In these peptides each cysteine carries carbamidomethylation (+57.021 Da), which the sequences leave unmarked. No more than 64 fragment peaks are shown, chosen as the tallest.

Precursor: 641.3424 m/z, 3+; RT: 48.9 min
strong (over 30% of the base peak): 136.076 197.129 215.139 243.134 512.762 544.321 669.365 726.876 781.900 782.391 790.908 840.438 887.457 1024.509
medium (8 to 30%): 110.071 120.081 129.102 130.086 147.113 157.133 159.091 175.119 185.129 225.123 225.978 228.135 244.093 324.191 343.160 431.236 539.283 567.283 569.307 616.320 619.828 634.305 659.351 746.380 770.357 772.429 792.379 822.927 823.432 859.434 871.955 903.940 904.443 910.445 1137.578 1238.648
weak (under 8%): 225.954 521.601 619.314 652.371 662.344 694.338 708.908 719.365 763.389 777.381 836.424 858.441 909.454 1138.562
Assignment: EIVQDVTLHDLDIANAR
Estimated probability: 0.90
Molecular formula: C82H136N24O29
Theoretical neutral mass: 1920.9905 Da
Precursor error: +7.7 ppm
Cleavages seen: 14 of 16
Annotation:
mz,ion
110.071,H immonium
157.133,int. IA-28
175.119,y1
185.129,int. IA
215.139,a2
225.123,b2-18
228.135,int. VQ
243.134,b2
244.093,int. QD
324.191,b3-18
343.160,int. VQD
431.236,y4
512.762,y9^2
544.321,y5
567.283,b5-18
569.307,y10^2
619.828,y11^2
659.351,y6
669.365,y12^2
726.876,y13^2
746.380,b13^2
772.429,y7
781.900,b14^2
782.391,y14-17^2
790.908,y14^2
840.438,y15^2
887.457,y8
1024.509,y9
1238.648,y11

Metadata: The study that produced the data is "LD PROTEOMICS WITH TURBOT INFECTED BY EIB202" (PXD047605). This one is from Scophthalmus maximus. Conditions of this sample: material: liver lipid droplets; time: 48 hours post-injection; treatment: PBS injection (control). The proteins underwent trypsin digestion. Setup: Q Exactive HF, HCD.